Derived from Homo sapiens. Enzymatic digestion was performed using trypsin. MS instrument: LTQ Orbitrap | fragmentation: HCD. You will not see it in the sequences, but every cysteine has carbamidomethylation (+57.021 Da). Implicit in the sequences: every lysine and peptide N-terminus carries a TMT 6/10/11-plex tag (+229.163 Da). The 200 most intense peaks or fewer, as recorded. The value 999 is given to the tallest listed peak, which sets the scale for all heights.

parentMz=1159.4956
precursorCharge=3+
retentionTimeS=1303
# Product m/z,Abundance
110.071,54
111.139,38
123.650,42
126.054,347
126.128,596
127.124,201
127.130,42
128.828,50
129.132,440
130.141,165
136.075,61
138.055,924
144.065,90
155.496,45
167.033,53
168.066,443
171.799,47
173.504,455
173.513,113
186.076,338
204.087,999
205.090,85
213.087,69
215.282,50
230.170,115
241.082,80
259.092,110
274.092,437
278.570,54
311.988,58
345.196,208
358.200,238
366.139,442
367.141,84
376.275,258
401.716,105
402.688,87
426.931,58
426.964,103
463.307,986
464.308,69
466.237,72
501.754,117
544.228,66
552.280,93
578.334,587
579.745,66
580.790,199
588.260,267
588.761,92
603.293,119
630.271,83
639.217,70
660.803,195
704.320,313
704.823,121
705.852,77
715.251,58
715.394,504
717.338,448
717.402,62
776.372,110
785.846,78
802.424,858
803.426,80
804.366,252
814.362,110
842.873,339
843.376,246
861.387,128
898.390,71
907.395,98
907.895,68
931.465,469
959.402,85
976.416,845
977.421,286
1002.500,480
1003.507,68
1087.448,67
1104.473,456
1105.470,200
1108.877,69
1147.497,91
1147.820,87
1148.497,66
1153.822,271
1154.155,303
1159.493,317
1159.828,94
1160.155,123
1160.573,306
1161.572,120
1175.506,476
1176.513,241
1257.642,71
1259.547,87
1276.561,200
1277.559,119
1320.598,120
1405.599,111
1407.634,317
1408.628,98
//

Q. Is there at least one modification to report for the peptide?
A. No modification to report.

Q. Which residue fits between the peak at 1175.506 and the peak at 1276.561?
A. Gap: 101.055 | Match: threonine (T) | Residue mass: 101.048

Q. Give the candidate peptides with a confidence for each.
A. {"DSGNNSGDQATEEEEGGYSCGTAESHDSK": 0.99}

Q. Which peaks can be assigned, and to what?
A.
463.307,y2
802.424,y5
976.416,b8
126.128,reporter ion
578.334,y3
715.394,y4
1002.500,y7
1175.506,b10
931.465,y6
1104.473,b9
717.338,b5
129.132,reporter ion
842.873,y14^2+
1407.634,y11
1159.493,parent^3+
704.320,y11^2+
1154.155,parent-NH3^3+ iso1
977.421,b8 iso1
1153.822,parent-NH3^3+
376.275,y1
804.366,b6
843.376,y14^2+ iso1
1176.513,b10 iso1
358.200,y4^2+
345.196,b1
127.124,reporter ion
1276.561,b11
1105.470,b9 iso1
580.790,y9^2+
660.803,y10^2+
130.141,reporter ion
861.387,b7
1160.155,parent^3+ iso2
704.823,y11^2+ iso1
1320.598,y10
1277.559,b11 iso1
603.293,b4
501.754,y7^2+
230.170,cleaved tag
1405.599,b12
259.092,internal EE
814.362,y13^2+
776.372,a6
401.716,y5^2+
1408.628,y11 iso1
907.395,y15^2+
1159.828,parent^3+ iso1
552.280,y8^2+
803.426,y5 iso1
241.082,internal EE-H2O
785.846,y12^2+
466.237,y6^2+
898.390,y15-H2O^2+
464.308,y2 iso1
1003.507,y7 iso1
907.895,y15^2+ iso1
1087.448,b9-NH3
136.075,imm. Y
110.071,imm. H
127.130,reporter ion